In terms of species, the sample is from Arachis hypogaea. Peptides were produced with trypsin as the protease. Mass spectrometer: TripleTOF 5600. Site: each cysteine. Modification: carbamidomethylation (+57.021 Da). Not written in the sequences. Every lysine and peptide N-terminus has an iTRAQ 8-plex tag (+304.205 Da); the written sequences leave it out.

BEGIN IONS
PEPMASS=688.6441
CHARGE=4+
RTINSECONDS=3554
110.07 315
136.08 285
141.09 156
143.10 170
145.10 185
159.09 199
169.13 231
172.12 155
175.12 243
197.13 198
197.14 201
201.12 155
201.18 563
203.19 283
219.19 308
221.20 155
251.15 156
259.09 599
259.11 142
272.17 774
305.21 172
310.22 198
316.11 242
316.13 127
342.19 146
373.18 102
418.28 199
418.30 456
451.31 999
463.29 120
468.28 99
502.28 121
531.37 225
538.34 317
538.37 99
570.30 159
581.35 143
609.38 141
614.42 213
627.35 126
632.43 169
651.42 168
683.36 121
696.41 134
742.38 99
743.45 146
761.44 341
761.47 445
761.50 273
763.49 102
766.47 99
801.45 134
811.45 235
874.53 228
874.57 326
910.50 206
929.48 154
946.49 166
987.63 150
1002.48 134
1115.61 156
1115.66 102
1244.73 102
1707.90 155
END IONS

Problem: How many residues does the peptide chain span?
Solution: It contains 21 residues.

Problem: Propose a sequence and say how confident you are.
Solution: LITELLTSSPVIAQAVDSASK (very high)

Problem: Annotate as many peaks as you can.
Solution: 451.31 y1, 418.30 b1, 761.47 b4, 874.57 b5, 538.34 y2, 811.45 y5, 531.37 b2, 614.42 b3-H2O, 910.50 y6, 305.21 cleaved tag, 632.43 b3, 987.63 b6, 743.45 b4-H2O, 609.38 y3, 696.41 y4, 1244.73 b9-H2O